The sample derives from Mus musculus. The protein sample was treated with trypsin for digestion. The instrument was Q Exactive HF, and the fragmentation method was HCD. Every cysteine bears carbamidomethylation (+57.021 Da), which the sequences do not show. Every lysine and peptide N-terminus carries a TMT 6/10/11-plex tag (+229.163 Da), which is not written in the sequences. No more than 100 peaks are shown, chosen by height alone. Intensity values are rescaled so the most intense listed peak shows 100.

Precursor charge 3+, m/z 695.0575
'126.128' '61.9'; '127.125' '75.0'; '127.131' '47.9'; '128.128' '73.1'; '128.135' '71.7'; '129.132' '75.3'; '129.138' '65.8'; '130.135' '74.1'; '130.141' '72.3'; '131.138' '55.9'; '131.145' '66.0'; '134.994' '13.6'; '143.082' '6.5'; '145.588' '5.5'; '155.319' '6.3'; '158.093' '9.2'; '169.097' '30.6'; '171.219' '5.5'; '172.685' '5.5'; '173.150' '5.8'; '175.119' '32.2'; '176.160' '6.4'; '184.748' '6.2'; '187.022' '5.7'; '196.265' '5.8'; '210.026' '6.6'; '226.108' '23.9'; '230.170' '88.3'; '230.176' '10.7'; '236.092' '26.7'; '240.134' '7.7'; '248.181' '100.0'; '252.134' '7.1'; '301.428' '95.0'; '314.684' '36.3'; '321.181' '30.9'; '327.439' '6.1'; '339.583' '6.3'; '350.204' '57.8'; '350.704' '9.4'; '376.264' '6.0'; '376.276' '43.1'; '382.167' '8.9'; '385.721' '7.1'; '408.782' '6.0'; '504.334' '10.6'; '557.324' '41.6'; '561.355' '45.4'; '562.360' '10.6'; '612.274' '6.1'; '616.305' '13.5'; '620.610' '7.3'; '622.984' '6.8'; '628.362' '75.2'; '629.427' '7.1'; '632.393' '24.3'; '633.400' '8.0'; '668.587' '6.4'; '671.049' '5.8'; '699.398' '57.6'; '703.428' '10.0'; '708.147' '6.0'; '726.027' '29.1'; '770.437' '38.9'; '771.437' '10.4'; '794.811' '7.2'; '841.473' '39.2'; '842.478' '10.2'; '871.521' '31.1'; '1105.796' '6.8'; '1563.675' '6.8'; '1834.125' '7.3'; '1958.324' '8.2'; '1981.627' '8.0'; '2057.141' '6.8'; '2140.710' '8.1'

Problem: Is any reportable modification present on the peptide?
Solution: Nope.

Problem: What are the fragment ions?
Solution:
- 376.276: y1
- 504.334: y2
- 561.355: y3
- 632.393: y4
- 703.428: y5
- 871.521: y7
- 557.324: b5
- 628.362: b6
- 699.398: b7
- 770.437: b8
- 841.473: b9
- 240.134: PAA internal
- 230.170: cleaved tag
- 126.128: reporter ion
- 127.125: reporter ion
- 127.131: reporter ion
- 128.128: reporter ion
- 128.135: reporter ion
- 129.132: reporter ion
- 129.138: reporter ion
- 130.135: reporter ion
- 130.141: reporter ion
- 131.138: reporter ion
- 131.145: reporter ion
- 562.360: y3 iso1
- 633.400: y4 iso1
- 771.437: b8 iso1
- 842.478: b9 iso1

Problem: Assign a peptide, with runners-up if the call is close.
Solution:
* GAGAAAAAALEEPAAAGQK: 0.99